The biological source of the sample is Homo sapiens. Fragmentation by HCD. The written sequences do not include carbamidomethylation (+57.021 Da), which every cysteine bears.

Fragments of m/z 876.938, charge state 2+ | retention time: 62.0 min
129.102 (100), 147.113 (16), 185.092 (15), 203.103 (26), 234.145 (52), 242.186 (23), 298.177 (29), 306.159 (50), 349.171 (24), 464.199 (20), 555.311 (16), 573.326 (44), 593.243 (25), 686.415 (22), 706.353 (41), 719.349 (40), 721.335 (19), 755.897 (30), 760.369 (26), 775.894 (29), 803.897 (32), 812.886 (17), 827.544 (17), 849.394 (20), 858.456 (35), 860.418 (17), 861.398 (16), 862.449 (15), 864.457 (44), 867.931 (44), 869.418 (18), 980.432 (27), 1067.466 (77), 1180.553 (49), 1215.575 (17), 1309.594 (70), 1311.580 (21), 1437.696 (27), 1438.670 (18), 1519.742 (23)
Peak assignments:
ion	m/z
y(1) +K	147.113
y(2) +S	234.145
y(3) +D	349.171
y(4) +D	464.199
y(5) +E	593.243
y(6) +K	721.335
y(7) +Q	849.394
y(8) +M	980.432
y(9) +S	1067.466
y(10) +I	1180.553
y(11) +E	1309.594
y(12) +K	1437.696
y(12)^2	719.349
y(13)^2 +I	775.894
b(2) +TT	203.103
b(5) +IKE	573.326
b(6) +I	686.415
b(13)	1519.742
b(13)^2	760.369
y(1)-H2O	129.102
b(2)-H2O	185.092
b(3)-H2O	298.177
b(5)-H2O	555.311
prec-H2O^2	867.931
internal IK	242.186
Candidate sequences: {"TTIKEISMQKEDDSK": 0.99}
Modified residues: none; Theoretical neutral mass: 1751.8611 Da; Share of listed intensity explained: 69%; Backbone bonds with an ion: 13 of 14; Protein: Desmoplakin (DSP, P15924); Species: Homo sapiens; Order not fixed by the main ion series: none